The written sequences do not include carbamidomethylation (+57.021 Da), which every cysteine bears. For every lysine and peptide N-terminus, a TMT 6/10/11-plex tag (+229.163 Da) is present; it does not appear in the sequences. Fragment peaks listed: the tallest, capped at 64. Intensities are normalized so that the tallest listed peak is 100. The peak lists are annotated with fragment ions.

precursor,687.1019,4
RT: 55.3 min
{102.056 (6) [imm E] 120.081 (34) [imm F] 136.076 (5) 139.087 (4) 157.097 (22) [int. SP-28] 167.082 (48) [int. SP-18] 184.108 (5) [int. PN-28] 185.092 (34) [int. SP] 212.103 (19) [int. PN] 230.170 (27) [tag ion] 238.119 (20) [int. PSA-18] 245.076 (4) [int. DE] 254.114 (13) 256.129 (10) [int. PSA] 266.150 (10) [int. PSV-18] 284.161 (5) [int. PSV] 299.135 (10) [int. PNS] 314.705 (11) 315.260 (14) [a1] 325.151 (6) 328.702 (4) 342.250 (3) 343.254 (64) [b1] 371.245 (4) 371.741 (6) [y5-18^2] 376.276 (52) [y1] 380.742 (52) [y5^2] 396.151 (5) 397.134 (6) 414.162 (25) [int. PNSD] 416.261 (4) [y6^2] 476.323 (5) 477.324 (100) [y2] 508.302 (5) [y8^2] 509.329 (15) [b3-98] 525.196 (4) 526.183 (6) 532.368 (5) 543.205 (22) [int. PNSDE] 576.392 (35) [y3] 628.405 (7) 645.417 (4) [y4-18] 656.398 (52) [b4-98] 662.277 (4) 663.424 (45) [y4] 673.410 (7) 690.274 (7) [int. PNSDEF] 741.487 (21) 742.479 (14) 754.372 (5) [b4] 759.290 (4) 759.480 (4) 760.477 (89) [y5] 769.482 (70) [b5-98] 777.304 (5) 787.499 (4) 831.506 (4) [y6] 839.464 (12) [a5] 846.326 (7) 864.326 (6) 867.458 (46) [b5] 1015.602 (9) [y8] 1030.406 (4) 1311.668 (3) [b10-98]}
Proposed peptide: IPS[Phospho]FLPNSDEFSSPSAPSVTK (high, 99%)
Modifications: phosphorylation on S3
Molecular formula: C115[13C]8H192N25[15N]2O41P
Matched intensity: 86%
Species: Mus musculus
Precursor neutral mass: 2744.378 Da
Residues whose order the peaks leave open: P2-F4, P6-S13, P14-S15

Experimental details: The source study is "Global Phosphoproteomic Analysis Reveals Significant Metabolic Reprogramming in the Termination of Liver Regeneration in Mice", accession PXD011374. Source species: Mus musculus. Recorded for this sample: material: liver; extract: phosphopeptides (IMAC enrichment). Digestion: trypsin. Instrument = Q Exactive Plus; fragmentation = HCD.